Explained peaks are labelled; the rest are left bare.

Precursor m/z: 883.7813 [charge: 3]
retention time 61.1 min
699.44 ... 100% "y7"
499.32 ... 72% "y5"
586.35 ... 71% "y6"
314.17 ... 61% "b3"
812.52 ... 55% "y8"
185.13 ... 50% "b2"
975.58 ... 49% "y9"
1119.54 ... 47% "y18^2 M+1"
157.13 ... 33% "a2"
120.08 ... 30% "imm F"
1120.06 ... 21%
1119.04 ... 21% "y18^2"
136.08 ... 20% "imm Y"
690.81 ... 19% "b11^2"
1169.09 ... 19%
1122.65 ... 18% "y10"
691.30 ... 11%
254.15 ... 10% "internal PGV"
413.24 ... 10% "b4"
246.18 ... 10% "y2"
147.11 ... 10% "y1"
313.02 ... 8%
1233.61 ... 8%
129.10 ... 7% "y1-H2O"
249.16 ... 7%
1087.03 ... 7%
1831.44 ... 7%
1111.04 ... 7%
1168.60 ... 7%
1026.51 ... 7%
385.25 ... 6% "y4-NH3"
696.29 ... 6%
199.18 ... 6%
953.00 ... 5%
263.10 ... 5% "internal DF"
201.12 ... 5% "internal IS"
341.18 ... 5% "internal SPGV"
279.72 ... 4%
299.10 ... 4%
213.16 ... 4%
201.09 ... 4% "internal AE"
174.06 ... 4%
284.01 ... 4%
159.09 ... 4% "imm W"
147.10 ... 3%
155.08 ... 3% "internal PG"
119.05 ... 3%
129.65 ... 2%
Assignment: LAEVWM(+15.99)DEFKDFFYIISPGVVK
Reliability: very strong
Calculated mass: 2648.3236 Da; Explained intensity: 82%; Protein's organism: Homo sapiens; Order not fixed by the main ion series: L1-A2, W5-D11, P18-V20

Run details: The sample material stems from Homo sapiens. Digestion enzyme: trypsin. Fragmentation by HCD.